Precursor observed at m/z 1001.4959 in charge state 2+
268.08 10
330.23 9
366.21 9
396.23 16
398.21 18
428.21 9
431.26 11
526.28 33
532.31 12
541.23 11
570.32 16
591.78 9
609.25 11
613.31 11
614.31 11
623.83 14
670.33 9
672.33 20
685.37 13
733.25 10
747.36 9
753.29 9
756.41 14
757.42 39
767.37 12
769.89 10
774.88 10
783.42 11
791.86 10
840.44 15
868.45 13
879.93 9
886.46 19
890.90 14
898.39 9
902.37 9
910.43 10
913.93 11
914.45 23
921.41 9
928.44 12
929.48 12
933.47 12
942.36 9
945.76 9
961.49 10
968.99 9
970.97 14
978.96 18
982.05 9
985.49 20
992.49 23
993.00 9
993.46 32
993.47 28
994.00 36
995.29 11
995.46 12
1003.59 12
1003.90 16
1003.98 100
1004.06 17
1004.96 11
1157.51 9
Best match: HFLQSGLMAMEPQTGNIK, probability 0.99
Mods: none | Formula: C87H140N24O26S2 | Error: -2.0 ppm | Explained intensity: 26% | Bond coverage: 12 of 17 | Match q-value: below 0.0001 | Neutral mass: 2000.977 Da | Residues whose order the peaks leave open: H1-L3, P12-Q13, G15-I17
Peak labels: b3 at 398.21; y4 at 431.26; b4 at 526.28; y5 at 532.31; b5 at 613.31; b6 at 670.33; y7 at 757.42; b7 at 783.42; y8-H2O at 868.45; y8 at 886.46; b8 at 914.45; b17²⁺ at 928.44; b9 at 985.49; precursor-H2O²⁺ at 992.49

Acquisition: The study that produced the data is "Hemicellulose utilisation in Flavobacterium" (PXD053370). Sampled organism(s): Flavobacterium sp. F52. Sample conditions: material: whole cells; medium: minimal A medium with glucose. Proteins were cut into peptides with trypsin. Recorded on Orbitrap Fusion.